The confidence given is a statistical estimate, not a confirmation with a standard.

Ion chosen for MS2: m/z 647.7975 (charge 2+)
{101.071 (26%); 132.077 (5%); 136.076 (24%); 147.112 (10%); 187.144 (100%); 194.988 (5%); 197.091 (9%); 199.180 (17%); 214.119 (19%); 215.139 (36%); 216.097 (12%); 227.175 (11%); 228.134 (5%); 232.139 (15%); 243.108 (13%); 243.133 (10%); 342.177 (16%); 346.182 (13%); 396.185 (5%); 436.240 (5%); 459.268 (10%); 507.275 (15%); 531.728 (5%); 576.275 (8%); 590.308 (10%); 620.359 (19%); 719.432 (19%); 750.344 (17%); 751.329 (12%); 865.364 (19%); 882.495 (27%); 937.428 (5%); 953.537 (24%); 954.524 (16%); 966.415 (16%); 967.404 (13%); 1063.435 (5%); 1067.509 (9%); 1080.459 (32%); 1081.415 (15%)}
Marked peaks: 232.14 -> y2 +GR, 346.18 -> y3 +N, 459.27 -> y4 +I, 590.31 -> y5 +M, 750.34 -> y6 +C[Carbamidomethyl], 865.36 -> y7 +D, 966.42 -> y8 +T, 1080.46 -> y9 +N, 215.14 -> b2 +TL, 531.73 -> y9-H2O²⁺, 187.14 -> a2, 216.10 -> int. NT, 228.13 -> int. LN
Sequences that fit:
  TLNTDC[Carbamidomethyl]MINGR	0.99
Monoisotopic mass: 1293.5806 Da
Mass error: -0.1 ppm
Share of listed intensity explained: 44%
Bonds covered: 8 of 10
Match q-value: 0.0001
Measured neutral mass: 1293.580 Da
Probable co-eluting peptide: VNQAYVIATSTK (2+, m/z 647.85): 147.11 -> y1, 214.12 -> b2, 342.18 -> b3, 436.24 -> y4, 507.28 -> y5, 576.28 -> b5, 620.36 -> y6, 719.43 -> y7, 882.50 -> y8

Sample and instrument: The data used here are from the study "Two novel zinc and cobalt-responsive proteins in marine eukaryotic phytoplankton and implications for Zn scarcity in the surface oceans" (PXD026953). Proteolytic enzyme: trypsin. MS used: Q Exactive.